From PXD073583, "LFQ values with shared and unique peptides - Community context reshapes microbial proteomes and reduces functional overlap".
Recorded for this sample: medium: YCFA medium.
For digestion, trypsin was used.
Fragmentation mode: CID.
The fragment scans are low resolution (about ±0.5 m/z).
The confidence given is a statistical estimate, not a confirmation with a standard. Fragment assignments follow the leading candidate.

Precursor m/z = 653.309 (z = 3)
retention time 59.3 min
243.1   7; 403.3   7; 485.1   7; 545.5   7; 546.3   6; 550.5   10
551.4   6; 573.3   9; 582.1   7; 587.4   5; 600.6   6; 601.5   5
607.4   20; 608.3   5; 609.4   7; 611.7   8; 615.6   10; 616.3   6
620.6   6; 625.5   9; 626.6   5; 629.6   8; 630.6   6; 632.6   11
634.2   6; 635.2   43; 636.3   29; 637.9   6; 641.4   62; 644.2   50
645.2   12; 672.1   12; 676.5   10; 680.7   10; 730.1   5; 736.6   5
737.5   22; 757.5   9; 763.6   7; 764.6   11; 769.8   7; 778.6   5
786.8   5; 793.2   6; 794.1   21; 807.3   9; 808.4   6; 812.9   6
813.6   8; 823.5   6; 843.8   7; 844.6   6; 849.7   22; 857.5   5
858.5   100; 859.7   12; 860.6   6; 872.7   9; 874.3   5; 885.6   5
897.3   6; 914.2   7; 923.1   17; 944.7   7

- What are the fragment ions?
  403.3 y3
550.5 y4
607.4 y5
616.3 y10(2+)
680.7 y11(2+)
737.5 y12(2+)
794.1 y13(2+)
858.5 y14(2+)
923.1 y15(2+)
243.1 b2
611.7 b10(2+)
676.5 b11(2+)
608.3 y5 isotope

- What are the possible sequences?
  LEELLEHENDEGFLDR (near certain)

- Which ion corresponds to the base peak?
  The ion y14(2+) accounts for m/z 858.5: the last 14 residues (ELLEHENDEGFLDR), charge 2+.